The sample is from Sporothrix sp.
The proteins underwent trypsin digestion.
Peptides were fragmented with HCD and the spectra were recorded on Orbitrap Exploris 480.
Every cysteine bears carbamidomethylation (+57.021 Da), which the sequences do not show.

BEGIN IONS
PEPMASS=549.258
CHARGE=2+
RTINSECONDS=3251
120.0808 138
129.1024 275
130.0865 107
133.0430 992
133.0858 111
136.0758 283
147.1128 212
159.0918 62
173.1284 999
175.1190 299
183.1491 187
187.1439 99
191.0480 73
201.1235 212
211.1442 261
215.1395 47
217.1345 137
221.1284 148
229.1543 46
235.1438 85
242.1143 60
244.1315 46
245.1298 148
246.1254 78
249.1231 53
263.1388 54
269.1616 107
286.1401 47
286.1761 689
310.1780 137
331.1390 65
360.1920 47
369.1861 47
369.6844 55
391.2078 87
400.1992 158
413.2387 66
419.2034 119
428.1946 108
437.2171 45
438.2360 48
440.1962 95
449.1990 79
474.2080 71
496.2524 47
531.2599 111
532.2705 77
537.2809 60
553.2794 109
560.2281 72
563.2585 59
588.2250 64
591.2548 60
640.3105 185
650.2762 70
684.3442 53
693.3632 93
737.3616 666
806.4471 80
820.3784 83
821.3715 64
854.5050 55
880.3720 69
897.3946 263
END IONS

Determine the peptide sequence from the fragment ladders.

With m/z 549.258 and charge 2+, the precursor has a neutral mass of 1096.501 Da.

Stepping through the y ions from the C-terminus, beginning from water plus a proton (19.018):
y1 147.1128: +128.0950 = K
y2 310.1780: +163.0652 = Y
y3 496.2524: +186.0744 = W
y4 553.2794: +57.0270 = G
y5 640.3105: +87.0311 = S
y6 737.3616: +97.0511 = P
y7 897.3946: +160.0330 = C(+57.02)
Step from the last y ion to MH+: 200.11 = a gap consistent with L/I + S, or T + V

Sequence with mass gaps: <200.11>CPSGWYK.

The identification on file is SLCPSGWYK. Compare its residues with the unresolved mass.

200.11 Da is SL, whose residues add up to 200.116.
Peptide mass: 1096.501 Da (calculated).

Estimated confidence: firm, 99%
Peaks accounted for:
129.1024,y1-H2O
130.0865,y1-NH3
133.0430,Imm-C(cam)
136.0758,Imm-Y
147.1128,y1
159.0918,Imm-W
173.1284,a2
201.1235,b2
242.1143,internal-PSG
310.1780,y2
331.1390,internal-SGW
369.1861,y6++
428.1946,internal-PSGW
440.1962,b4-H2O
449.1990,y7++
496.2524,y3
553.2794,y4
591.2548,internal-PSGWY
640.3105,y5
737.3616,y6
880.3720,y7-NH3
897.3946,y7